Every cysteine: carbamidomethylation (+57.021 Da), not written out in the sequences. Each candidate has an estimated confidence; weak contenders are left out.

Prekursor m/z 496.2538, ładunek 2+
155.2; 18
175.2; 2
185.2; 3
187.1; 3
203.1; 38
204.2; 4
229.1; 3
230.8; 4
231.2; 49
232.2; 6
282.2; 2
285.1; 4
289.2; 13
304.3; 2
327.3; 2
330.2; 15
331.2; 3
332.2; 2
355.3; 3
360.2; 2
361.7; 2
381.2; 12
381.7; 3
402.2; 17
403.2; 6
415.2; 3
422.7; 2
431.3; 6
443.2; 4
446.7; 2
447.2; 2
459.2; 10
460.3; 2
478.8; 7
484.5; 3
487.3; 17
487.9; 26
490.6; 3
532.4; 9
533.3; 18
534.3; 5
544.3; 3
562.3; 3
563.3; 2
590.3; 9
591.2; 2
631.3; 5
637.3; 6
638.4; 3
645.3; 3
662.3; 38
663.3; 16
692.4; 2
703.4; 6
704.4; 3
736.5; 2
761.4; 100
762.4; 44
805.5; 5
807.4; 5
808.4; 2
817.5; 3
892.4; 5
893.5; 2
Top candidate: VMVEMINR (high)
Molecular formula: C41H74N12O12S2
Calculated monoisotopic mass: 990.4991 Da
Precursor mass error: -6.1 ppm
Intensity explained: 74%
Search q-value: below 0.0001
Source protein: GS catalytic domain-containing protein (AB1Y20_016737, A0AB34IBY2)
Protein positions: 639-646
Assignments: y1 = 175.2, a2 = 203.1, b2 = 231.2, y2 = 289.2, b3 = 330.2, y6^2 = 381.2, y3 = 402.2, y3 iso1 = 403.2, a4 = 431.3, y7^2 = 446.7, b4 = 459.2, b4 iso1 = 460.3, prec-18^2 = 487.3, y4 = 533.3, y4 iso1 = 534.3, a5 = 562.3, b5 = 590.3, b5 iso1 = 591.2, y5-17 = 645.3, y5 = 662.3, y5 iso1 = 663.3, b6 = 703.4, b6 iso1 = 704.4, y6 = 761.4, y6 iso1 = 762.4, b7 = 817.5, y7 = 892.4, y7 iso1 = 893.5

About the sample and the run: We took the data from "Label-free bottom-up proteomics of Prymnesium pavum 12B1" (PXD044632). Organism(s): Prymnesium parvum. Digestion was done with trypsin. Run on Orbitrap Fusion, fragmented with CID. MS2 resolution: low (0.5 m/z tolerance).